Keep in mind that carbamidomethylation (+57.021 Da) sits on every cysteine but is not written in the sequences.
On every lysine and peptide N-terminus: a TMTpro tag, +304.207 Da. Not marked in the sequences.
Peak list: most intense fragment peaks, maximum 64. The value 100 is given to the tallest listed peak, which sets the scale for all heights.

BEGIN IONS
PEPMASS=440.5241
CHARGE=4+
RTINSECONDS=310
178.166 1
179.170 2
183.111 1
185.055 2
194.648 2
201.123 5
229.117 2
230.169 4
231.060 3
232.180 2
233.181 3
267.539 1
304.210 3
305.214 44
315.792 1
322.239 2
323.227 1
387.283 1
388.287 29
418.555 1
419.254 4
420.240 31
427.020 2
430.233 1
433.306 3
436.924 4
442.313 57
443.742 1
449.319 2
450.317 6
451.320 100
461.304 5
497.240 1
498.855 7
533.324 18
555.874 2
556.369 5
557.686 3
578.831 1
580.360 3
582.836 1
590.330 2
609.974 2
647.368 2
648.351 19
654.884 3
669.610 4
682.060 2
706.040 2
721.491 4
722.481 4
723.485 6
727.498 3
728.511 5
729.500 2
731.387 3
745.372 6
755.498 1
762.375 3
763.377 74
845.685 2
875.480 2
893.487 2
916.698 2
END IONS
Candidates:
1. DLDDLKK [99%]
Mods: only the fixed ones | Theoretical neutral mass: 1758.0709 Da | Mass error: -2.0 ppm | Explained intensity: 72% | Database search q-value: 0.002 | Taxon: Homo sapiens
Identified fragments:
mz,ion
451.320,y1
763.377,b4
442.313,y2^2
305.214,tag ion
420.240,b1
648.351,b3
533.324,b2
498.855,y3^2
745.372,b4-18
556.369,y4^2
201.123,int LD-28
231.060,int DD
654.884,b6^2
433.306,y1-18
229.117,int LD

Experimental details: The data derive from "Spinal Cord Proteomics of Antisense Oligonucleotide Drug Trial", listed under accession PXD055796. Sample source (organism): Homo sapiens. Experimental condition: run type: fraction series; material: spinal cord tissue; extract: high-pH reversed-phase peptide fraction; fraction: 86. Digested with trypsin. Instrument: Orbitrap Astral, HCD.